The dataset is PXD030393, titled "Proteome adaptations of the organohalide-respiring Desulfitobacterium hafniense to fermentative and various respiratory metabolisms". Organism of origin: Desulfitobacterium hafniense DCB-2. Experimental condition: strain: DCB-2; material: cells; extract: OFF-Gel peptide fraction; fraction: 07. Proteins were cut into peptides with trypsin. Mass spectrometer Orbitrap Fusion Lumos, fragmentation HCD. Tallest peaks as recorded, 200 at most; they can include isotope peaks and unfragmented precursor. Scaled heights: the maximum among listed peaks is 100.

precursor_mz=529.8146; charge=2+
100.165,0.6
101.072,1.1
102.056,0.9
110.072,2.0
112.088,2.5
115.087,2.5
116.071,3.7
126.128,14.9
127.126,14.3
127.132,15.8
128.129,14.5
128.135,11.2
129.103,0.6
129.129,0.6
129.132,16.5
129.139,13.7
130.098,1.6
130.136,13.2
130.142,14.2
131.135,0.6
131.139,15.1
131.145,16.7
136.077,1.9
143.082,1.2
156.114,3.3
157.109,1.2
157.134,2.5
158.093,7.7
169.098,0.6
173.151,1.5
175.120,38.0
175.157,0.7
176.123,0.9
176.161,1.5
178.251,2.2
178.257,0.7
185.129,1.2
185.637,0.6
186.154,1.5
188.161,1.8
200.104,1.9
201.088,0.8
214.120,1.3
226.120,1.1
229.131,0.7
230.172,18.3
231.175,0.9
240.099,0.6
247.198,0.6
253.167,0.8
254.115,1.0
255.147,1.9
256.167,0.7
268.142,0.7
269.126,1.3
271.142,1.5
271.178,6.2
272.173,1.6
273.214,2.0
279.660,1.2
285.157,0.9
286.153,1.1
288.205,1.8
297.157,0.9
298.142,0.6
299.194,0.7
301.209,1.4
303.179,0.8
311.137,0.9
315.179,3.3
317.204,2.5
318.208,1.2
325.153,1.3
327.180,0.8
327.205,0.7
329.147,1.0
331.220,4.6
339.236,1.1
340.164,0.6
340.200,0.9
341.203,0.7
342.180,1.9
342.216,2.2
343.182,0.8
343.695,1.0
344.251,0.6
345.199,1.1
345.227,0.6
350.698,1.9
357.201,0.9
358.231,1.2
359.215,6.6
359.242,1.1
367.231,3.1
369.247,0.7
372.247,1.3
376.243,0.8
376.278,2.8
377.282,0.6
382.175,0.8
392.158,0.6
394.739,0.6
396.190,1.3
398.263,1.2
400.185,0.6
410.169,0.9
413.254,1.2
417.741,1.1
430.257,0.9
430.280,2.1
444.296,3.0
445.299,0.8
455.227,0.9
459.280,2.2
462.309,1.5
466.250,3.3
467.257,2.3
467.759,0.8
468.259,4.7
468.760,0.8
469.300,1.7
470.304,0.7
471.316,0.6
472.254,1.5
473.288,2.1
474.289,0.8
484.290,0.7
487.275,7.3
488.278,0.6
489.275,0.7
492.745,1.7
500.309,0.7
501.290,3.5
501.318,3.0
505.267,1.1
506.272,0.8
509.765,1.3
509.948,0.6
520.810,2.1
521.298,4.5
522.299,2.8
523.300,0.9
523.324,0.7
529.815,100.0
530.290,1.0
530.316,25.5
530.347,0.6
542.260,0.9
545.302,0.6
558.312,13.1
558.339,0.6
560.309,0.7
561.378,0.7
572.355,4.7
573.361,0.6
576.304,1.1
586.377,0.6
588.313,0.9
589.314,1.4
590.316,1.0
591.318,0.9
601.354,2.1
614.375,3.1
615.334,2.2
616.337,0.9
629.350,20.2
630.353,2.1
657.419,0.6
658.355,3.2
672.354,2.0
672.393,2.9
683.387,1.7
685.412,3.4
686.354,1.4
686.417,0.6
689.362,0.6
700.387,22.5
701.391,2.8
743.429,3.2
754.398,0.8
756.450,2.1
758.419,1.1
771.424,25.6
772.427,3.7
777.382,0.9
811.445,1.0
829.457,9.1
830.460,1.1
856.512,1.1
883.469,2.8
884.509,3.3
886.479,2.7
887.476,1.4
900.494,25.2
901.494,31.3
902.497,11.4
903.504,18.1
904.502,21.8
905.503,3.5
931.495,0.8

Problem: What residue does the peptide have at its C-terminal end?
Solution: Arginine, R.

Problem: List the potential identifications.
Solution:
#1 [+229.1629]-EQAAAALR 99%

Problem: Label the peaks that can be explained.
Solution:
- 175.12: y1
- 288.21: y2
- 359.24: y3
- 430.28: y4
- 501.32: y5
- 572.36: y6
- 359.22: b1
- 487.28: b2
- 558.31: b3
- 629.35: b4
- 700.39: b5
- 771.42: b6
- 884.51: b7
- 157.11: y1-H2O
- 158.09: y1-NH3
- 271.18: y2-NH3
- 342.22: y3-NH3
- 413.25: y4-NH3
- 484.29: y5-NH3
- 683.39: y7-NH3
- 754.40: b6-NH3
- 331.22: a1
- 459.28: a2
- 601.35: a4
- 672.39: a5
- 743.43: a6
- 856.51: a7
- 520.81: precursor-H2O++
- 521.30: precursor-NH3++
- 529.82: precursor++
- 115.09: internal-AA-CO
- 143.08: internal-AA
- 157.13: internal-AL-CO
- 185.13: internal-AL
- 200.10: internal-QA
- 214.12: internal-AAA
- 256.17: internal-AAL
- 271.14: internal-QAA
- 285.16: internal-AAAA
- 327.21: internal-AAAL
- 342.18: internal-QAAA
- 101.07: imm(Q)
- 102.06: imm(E)
- 112.09: imm(R-NH3)
- 230.17: tag ion
- 126.13: reporter ion
- 127.13: reporter ion
- 127.13: reporter ion
- 128.13: reporter ion
- 128.14: reporter ion
- 129.13: reporter ion
- 129.13: reporter ion
- 129.14: reporter ion
- 130.14: reporter ion
- 130.14: reporter ion
- 131.14: reporter ion
- 131.14: reporter ion
- 131.15: reporter ion
- 176.12: y1 M+1
- 231.18: tag ion M+1
- 343.18: internal-QAAA M+1
- 488.28: b2 M+1
- 530.32: precursor++ M+1
- 573.36: y6 M+1
- 630.35: b4 M+1
- 701.39: b5 M+1
- 772.43: b6 M+1

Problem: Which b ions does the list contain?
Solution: b1, b2, b3, b4, b5, b6 and b7.